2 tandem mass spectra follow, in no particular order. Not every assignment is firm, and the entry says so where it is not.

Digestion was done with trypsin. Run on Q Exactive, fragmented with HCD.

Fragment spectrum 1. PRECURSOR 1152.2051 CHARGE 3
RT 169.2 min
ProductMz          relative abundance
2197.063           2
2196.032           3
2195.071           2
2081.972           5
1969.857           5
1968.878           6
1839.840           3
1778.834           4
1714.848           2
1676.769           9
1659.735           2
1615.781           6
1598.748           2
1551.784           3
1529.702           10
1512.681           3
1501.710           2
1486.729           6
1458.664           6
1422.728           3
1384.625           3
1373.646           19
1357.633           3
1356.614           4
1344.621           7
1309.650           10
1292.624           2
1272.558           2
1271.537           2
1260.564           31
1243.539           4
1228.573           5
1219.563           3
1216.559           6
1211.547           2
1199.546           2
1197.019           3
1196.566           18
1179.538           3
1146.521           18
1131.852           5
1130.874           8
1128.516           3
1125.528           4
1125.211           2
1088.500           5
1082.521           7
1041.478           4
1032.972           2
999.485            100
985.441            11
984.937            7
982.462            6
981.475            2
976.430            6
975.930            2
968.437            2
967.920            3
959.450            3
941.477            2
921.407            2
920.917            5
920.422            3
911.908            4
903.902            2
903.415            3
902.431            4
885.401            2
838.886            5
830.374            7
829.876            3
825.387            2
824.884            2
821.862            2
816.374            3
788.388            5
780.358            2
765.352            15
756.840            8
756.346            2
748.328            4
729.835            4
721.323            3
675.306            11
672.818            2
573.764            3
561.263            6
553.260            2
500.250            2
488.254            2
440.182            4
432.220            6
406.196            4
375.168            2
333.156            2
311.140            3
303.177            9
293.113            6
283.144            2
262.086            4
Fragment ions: no ion series assigned
Top hit: not identified

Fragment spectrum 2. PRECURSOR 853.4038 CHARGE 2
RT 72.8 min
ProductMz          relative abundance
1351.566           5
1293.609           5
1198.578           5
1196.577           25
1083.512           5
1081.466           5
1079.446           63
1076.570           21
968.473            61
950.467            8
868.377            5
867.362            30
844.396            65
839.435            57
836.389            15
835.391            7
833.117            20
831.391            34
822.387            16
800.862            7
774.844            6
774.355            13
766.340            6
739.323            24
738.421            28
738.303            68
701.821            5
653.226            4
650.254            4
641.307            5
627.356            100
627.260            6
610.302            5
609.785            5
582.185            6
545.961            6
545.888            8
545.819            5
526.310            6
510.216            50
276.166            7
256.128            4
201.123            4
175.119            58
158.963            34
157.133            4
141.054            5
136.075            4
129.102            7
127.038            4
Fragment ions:
- y1, 175.119
- b2, 201.123
- y2, 276.166
- b5, 510.216
- y4, 526.310
- y5, 627.356
- b14 2+, 766.340
- y7, 839.435
- precursor-H2O 2+, 844.396
- b8, 867.362
- y8-H2O, 950.467
- y8, 968.473
- b10, 1079.446
- y9, 1083.512
- y10, 1196.577
Top hit: VTATDLDEPDTLHTR with a sodium ion in place of a proton (+21.982 Da) (unlocalised)
Est. probability: 90%